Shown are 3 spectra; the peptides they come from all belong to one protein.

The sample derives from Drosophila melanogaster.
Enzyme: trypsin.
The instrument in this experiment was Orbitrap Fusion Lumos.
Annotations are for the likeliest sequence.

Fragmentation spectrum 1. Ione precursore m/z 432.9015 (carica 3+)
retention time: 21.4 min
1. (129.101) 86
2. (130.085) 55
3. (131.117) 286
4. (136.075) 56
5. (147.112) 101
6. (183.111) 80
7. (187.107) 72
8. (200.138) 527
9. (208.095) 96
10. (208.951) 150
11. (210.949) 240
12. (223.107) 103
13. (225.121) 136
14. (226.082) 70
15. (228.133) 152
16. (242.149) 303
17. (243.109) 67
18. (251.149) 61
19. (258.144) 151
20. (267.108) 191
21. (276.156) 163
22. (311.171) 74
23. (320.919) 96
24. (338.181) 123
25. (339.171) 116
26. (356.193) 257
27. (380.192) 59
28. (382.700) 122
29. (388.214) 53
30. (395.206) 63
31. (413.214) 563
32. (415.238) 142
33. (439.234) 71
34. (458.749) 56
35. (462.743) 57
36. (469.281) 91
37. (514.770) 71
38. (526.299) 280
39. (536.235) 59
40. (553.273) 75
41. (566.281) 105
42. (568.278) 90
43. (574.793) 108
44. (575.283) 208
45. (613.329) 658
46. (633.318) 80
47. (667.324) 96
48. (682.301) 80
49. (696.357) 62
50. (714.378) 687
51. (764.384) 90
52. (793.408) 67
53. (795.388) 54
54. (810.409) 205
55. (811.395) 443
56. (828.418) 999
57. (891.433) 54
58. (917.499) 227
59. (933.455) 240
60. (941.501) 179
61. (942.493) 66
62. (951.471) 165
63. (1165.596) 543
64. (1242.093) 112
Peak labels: 828.418 is y7, 714.378 is y6, 613.329 is y5, 413.214 is y3, 1165.596 is y10-H2O, 200.138 is int NL-CO, 811.395 is y7-NH3, 242.149 is b2, 526.299 is y4, 356.193 is b3, 810.409 is y7-H2O, 267.108 is int HE, 941.501 is y8, 276.156 is y2, 228.133 is int NL, 258.144 is y2-H2O, 225.121 is b2-NH3, 338.181 is b3-H2O, 339.171 is b3-NH3, 147.112 is y1, 469.281 is b4, 129.101 is y1-H2O, 243.109 is int QN, 395.206 is y3-H2O, 696.357 is y6-H2O, 251.149 is int LH, 380.192 is int LHE, 462.743 is y8-NH3++, 130.085 is y1-NH3
Best candidate: LQNLNTSLHEK
Certainty: confident, 99%
Alternatives: none

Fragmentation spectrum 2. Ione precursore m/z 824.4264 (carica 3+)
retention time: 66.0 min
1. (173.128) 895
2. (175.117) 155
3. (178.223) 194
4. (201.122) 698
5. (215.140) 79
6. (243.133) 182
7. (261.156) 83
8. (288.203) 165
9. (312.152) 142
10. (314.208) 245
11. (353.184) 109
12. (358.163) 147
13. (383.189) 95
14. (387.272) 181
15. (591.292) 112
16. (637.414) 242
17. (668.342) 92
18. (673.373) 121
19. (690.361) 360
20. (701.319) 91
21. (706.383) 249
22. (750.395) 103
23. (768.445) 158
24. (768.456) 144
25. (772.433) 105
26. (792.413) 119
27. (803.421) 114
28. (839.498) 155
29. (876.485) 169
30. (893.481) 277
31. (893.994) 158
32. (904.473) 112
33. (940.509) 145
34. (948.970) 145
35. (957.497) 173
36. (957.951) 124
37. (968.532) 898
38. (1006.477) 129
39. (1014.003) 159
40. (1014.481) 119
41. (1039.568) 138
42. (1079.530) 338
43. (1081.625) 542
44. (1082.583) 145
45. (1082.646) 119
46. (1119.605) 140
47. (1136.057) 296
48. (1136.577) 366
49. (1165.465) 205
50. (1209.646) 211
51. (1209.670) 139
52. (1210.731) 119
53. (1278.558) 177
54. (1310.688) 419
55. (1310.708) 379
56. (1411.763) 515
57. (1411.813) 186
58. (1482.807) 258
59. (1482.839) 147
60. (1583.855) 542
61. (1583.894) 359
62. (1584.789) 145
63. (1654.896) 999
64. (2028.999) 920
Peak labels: 1654.896 is y15, 2028.999 is y18, 968.532 is y8, 173.128 is a2, 201.122 is b2, 1081.625 is y9, 1583.855 is y14, 1411.763 is y12, 1310.708 is y11, 1079.530 is y19++, 1136.057 is y20++, 893.481 is y16++, 1482.807 is y13, 706.383 is y12++, 314.208 is b3, 637.414 is y5, 243.133 is int LE, 387.272 is y3, 957.497 is y17++, 288.203 is y2, 175.117 is y1, 839.498 is y7, 358.163 is int LED, 948.970 is y17-NH3++, 768.456 is y6, 1209.670 is y10, 215.140 is int LE-CO
Best candidate: TVLEDQMATATTQIEAMHIVLR
Certainty: confident, 99%
Alternatives: none

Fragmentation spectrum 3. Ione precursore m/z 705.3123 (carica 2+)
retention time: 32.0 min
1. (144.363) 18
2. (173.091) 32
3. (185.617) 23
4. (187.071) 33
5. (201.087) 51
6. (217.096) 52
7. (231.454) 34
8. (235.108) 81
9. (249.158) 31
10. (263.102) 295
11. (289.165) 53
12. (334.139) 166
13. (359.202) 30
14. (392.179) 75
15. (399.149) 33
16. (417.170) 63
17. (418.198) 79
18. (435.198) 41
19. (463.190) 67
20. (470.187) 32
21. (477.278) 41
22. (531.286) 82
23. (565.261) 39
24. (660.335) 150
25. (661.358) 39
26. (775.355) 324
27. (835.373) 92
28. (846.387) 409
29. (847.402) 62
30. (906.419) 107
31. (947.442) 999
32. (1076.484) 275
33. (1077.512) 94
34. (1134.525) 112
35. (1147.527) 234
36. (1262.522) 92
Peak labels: 947.442 is y8, 846.387 is y7, 775.355 is y6, 263.102 is b2, 1076.484 is y9, 1147.527 is y10, 334.139 is b3, 660.335 is y5, 531.286 is y4, 235.108 is a2, 418.198 is y3, 463.190 is b4, 289.165 is y2, 201.087 is int AE, 565.261 is y10-H2O++, 187.071 is int DA, 173.091 is int TA
Best candidate: FDAETADELENR
Certainty: confident, 99%
Alternatives: none

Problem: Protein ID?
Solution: E3 ubiquitin-protein ligase Bre1 (Bre1, Q9VRP9).

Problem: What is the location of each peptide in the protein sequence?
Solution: FDAETADELENR (110-121), LQNLNTSLHEK (237-247), TVLEDQMATATTQIEAMHIVLR (850-871).

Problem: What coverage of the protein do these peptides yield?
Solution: 45 out of 1044 residues (4%).